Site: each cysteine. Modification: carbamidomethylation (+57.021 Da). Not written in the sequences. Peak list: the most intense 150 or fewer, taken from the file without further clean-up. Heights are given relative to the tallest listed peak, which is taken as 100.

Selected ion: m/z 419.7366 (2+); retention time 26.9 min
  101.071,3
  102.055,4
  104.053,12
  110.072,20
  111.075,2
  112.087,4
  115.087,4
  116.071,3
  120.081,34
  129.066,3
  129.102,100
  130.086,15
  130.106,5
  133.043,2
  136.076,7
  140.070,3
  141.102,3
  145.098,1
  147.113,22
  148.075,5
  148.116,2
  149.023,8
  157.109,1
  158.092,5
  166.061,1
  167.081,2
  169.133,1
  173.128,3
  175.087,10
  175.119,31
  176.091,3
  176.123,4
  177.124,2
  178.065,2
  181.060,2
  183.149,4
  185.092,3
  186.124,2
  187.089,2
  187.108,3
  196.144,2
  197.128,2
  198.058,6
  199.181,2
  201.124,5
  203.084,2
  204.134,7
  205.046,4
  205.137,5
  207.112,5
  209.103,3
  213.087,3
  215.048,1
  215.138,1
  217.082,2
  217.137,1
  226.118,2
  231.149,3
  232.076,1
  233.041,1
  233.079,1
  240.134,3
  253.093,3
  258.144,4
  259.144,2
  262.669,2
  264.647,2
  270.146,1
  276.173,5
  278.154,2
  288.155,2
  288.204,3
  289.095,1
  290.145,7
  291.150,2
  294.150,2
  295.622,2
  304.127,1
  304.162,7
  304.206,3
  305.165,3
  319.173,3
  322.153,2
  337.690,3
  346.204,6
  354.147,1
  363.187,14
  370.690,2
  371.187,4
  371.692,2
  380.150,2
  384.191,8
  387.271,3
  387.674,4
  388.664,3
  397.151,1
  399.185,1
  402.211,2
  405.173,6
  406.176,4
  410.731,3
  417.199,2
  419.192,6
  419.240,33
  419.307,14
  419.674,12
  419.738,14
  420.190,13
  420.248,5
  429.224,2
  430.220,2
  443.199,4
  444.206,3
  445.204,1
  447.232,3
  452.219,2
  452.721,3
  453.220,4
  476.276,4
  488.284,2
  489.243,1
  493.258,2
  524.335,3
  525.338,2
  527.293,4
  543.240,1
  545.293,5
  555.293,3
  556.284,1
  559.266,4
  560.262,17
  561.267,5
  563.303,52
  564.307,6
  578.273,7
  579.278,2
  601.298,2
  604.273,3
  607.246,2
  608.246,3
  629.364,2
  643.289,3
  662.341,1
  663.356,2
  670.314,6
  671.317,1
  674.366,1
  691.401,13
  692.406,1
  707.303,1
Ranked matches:
* FKSLSEK	98%
PTMs: none
Molecular formula: C38H63N9O12
Calculated monoisotopic mass: 837.4596 Da
Mass error: -1.2 ppm
Explained intensity: 39%
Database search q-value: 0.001
From protein: Sodium-coupled monocarboxylate transporter 1 (Slc5a8, Q8BYF6)
Protein's organism: Mus musculus
Observed mass: 837.459 Da
Assignments: 102.06 (imm(E)), 120.08 (imm(F)), 129.10 (y1-H2O), 130.09 (y1-NH3), 130.11 (y1-H2O iso1), 147.11 (y1), 148.12 (y1 iso1), 258.14 (y2-H2O), 270.15 (int SLS-H2O), 276.17 (b2), 288.16 (int SLS), 337.69 (y6-NH3++), 346.20 (y6++), 363.19 (y3), 410.73 (parent-H2O++), 417.20 (int SLSE), 419.74 (parent++), 476.28 (y4), 545.29 (y5-H2O), 563.30 (y5), 564.31 (y5 iso1), 674.37 (b6-H2O), 691.40 (y6), 692.41 (y6 iso1)

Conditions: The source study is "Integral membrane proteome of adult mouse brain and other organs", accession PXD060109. In terms of species, the sample is from Mus musculus. Sample conditions: genotype: wild type; material: kidney; extract: integral membrane fraction (carbonate-extracted); time: adult. Proteins were proteolysed with trypsin.